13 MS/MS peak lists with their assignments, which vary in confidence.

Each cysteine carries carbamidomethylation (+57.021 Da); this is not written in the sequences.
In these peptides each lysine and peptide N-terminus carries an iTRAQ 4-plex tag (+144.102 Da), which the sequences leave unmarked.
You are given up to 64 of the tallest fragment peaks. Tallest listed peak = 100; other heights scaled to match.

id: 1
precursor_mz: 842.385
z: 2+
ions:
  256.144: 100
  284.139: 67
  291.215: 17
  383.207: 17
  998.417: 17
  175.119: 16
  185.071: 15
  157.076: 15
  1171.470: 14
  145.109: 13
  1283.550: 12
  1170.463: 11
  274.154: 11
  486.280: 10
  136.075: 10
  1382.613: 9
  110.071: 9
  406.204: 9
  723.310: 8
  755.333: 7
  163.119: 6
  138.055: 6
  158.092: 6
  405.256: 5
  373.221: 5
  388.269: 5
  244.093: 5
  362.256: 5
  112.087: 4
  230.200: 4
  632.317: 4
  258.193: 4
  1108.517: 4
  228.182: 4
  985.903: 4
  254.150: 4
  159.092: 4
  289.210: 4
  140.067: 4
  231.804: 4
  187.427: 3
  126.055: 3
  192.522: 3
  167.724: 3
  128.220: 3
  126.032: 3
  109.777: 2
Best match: none found

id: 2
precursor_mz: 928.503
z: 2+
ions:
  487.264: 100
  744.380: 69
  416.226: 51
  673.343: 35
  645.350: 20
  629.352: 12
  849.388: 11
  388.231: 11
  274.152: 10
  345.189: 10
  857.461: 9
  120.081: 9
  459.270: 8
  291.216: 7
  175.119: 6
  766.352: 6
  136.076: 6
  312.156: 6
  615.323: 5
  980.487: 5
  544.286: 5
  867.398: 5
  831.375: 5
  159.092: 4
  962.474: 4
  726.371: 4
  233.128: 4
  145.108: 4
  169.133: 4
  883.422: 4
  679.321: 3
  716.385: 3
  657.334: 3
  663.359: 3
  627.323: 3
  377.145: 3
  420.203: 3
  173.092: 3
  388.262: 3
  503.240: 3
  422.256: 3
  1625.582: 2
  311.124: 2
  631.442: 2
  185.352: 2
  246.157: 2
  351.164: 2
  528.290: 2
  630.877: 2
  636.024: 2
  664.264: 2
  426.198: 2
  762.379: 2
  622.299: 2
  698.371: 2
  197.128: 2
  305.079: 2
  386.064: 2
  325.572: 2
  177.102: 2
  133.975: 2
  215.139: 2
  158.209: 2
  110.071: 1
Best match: unassigned

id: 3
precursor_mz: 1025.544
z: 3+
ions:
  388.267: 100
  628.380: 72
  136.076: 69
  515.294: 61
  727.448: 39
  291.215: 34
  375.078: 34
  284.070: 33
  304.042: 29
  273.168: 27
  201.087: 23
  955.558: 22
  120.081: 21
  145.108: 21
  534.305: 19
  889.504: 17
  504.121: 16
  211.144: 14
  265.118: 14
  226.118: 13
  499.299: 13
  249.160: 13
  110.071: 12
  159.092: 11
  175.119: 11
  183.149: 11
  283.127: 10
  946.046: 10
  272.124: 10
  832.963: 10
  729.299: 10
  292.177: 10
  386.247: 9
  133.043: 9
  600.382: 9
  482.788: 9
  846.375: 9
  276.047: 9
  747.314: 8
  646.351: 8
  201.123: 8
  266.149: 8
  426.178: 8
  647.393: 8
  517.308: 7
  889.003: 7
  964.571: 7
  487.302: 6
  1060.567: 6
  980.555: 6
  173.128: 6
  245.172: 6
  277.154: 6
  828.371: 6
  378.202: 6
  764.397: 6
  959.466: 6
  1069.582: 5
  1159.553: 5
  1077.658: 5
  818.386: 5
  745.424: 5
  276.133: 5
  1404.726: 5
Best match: QLELVPTENERPLLLCSIADSGVLYT
Est. probability: 0.90
Alternatives: none in contention
What each peak is:
imm. C(cam) 133.043
imm. Y 136.076
tag ion 145.108
a1 245.172
y2-H2O 265.118
b1 273.168
y2 283.127
y3-H2O 378.202
a3 487.302
b3 515.294
a4 600.382
b4 628.380
b5 727.448
b14²⁺ 889.003
b17-NH3²⁺ 1060.567

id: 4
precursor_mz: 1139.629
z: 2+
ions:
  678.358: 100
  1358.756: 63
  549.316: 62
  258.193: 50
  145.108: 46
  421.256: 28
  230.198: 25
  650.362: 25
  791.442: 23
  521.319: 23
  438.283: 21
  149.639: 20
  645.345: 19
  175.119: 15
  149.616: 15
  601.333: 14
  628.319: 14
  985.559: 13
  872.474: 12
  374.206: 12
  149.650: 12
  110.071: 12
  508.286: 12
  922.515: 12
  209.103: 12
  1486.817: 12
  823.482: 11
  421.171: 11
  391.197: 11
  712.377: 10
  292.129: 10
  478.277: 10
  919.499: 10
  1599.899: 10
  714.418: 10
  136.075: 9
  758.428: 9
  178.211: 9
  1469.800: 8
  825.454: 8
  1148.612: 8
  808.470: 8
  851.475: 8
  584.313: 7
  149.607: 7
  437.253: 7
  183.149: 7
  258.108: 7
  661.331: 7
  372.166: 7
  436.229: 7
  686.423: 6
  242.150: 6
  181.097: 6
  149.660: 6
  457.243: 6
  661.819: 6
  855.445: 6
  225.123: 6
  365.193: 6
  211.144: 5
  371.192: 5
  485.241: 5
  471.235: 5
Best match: no peptide assigned

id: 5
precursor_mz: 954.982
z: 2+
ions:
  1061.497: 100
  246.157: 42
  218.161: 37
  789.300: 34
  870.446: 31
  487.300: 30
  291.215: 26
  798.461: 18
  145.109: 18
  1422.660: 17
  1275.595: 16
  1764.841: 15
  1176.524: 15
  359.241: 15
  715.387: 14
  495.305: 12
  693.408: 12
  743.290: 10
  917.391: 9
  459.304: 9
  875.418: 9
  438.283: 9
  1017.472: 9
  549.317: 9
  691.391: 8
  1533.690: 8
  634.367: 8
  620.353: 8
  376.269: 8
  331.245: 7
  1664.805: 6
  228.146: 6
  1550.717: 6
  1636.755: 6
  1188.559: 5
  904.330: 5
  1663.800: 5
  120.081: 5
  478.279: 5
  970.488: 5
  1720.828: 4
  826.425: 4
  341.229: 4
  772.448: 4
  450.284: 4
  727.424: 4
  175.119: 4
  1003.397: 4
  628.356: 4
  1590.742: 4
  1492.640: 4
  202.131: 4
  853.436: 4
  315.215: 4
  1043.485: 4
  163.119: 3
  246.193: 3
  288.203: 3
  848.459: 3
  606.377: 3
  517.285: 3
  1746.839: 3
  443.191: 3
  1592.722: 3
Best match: not identified

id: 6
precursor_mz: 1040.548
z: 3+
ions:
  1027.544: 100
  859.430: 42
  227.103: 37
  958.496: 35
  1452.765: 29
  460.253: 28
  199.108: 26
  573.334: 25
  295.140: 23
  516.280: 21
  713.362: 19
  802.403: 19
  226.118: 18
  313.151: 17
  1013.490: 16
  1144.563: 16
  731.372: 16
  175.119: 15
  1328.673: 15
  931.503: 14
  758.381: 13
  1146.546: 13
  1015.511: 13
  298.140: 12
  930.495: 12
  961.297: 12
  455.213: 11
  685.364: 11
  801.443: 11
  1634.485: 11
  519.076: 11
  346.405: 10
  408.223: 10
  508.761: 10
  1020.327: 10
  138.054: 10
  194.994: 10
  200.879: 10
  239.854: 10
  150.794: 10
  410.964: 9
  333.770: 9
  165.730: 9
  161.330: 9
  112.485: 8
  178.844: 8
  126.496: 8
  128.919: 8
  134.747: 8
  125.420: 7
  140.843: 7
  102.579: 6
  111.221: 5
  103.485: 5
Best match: unknown

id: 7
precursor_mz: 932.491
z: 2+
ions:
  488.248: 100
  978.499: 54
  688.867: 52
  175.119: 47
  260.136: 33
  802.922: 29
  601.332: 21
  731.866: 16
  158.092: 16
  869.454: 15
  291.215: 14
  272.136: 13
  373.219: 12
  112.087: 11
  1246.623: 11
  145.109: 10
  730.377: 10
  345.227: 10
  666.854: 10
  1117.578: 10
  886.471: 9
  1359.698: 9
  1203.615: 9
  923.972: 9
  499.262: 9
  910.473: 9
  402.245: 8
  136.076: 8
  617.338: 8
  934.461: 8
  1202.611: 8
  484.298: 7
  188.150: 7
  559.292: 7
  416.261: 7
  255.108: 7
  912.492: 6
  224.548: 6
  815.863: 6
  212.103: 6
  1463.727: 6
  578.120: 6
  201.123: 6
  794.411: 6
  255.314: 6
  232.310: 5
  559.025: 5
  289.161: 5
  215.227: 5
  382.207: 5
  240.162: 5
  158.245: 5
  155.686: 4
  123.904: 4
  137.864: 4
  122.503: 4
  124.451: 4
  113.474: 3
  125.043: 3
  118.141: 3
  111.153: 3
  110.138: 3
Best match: unassigned

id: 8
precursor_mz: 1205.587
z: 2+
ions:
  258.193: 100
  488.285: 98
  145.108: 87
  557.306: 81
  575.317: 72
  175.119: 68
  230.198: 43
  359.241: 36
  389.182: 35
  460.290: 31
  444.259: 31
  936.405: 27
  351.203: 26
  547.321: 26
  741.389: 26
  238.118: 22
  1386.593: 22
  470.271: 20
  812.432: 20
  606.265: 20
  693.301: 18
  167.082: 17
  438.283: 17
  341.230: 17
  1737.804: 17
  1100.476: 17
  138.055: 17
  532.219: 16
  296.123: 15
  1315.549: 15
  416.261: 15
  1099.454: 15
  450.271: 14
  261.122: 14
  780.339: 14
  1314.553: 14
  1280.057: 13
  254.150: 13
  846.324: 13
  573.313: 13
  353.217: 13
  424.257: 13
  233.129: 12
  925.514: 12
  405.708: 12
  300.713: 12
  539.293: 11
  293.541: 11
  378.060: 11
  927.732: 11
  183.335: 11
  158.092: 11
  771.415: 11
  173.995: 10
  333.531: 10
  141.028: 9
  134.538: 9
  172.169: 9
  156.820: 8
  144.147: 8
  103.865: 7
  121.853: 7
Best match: unidentified

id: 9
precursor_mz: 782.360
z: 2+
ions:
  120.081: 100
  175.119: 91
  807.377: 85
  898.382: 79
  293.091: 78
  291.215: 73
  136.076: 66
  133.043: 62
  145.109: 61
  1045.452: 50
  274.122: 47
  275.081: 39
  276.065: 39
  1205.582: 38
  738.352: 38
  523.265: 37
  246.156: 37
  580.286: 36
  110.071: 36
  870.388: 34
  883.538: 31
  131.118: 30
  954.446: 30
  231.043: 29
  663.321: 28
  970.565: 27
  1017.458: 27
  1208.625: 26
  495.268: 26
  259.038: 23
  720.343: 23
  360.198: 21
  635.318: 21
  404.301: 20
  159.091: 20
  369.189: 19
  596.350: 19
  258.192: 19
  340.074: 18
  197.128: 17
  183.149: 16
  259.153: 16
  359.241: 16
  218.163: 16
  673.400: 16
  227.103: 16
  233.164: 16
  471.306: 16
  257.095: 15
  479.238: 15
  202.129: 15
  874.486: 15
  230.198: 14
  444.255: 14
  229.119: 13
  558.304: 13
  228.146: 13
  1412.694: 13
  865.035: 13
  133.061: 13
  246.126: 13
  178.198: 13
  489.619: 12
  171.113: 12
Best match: none found

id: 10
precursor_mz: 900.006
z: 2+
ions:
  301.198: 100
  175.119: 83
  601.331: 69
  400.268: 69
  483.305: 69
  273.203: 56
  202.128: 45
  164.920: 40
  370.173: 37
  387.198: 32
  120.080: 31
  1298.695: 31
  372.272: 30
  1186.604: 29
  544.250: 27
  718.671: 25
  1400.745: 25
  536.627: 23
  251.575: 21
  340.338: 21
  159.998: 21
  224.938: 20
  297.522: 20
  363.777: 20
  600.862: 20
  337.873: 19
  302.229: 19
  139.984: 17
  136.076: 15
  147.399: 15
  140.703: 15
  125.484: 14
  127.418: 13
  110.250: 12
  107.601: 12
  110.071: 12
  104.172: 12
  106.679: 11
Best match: GVVTIEQIVDTLPDR
Est. probability: 0.85
Alternatives: anything else (0.15)
What each peak is:
y1 175.119
b1 202.128
a2 273.203
b2 301.198
y3-NH3 370.173
a3 372.272
y3 387.198
b3 400.268
b4-H2O 483.305
y5 601.331
y11 1298.695

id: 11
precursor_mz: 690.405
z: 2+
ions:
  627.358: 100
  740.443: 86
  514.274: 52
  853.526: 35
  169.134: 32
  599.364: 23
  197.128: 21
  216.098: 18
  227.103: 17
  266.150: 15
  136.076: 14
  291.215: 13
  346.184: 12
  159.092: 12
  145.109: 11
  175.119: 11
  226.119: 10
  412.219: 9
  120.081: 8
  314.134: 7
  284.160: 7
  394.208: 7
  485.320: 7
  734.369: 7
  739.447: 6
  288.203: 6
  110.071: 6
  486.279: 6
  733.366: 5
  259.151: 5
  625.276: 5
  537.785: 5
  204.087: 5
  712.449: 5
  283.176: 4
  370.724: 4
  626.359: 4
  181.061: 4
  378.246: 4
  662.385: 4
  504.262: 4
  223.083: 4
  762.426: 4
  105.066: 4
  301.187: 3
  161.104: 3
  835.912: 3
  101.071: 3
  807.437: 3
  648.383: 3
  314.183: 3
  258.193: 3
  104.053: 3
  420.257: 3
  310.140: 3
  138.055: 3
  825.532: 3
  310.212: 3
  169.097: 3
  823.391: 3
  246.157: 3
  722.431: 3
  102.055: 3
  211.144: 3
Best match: no reliable match

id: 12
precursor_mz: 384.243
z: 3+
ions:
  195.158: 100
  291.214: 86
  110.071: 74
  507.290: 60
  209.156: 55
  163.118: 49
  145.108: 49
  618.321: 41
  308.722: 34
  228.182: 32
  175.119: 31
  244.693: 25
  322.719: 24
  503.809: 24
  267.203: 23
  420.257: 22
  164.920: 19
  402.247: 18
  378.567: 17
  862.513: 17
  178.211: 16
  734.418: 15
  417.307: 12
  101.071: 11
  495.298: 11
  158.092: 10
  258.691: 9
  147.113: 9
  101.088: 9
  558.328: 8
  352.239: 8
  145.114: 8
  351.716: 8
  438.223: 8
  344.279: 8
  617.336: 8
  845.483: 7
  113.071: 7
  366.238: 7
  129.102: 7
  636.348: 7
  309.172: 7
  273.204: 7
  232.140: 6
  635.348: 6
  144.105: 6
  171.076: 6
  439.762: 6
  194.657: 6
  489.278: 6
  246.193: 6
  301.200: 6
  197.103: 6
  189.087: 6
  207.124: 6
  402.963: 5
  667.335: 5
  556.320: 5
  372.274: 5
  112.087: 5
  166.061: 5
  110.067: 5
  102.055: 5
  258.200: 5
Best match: VKASGEK
Est. probability: 0.30
Alternatives: anything else (0.70)
What each peak is:
imm. E 102.055
tag ion 145.108
b2²⁺ 258.691
y1-H2O 273.204
y1 291.214
y5-H2O²⁺ 309.172
b5²⁺ 366.238
prec-NH3³⁺ 378.567
y2-H2O 402.247
y2 420.257
y5-H2O 617.336
y5-NH3 618.321
y5 635.348

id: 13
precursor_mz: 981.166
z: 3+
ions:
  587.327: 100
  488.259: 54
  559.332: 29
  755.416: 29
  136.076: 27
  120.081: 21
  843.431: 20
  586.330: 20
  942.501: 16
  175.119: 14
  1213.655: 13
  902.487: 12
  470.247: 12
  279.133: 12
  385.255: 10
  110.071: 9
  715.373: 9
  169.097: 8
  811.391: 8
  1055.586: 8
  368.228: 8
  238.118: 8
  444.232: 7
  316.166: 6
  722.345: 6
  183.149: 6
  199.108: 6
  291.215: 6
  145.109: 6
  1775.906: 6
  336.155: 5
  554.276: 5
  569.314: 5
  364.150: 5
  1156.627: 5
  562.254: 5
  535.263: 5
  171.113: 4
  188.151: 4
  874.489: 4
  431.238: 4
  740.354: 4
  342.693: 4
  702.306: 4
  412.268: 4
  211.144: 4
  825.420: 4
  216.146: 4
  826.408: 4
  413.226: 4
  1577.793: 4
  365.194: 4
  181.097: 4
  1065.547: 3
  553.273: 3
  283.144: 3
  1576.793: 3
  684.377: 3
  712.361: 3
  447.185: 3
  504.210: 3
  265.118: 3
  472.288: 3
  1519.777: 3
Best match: none found

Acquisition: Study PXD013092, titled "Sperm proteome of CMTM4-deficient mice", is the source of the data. Source organism: Mus musculus. Recorded for this sample: material: sperm; itraq mix: Cmtm4 knockout and wild type. Digestion of the proteins employed trypsin. Analysis was carried out on Q Exactive.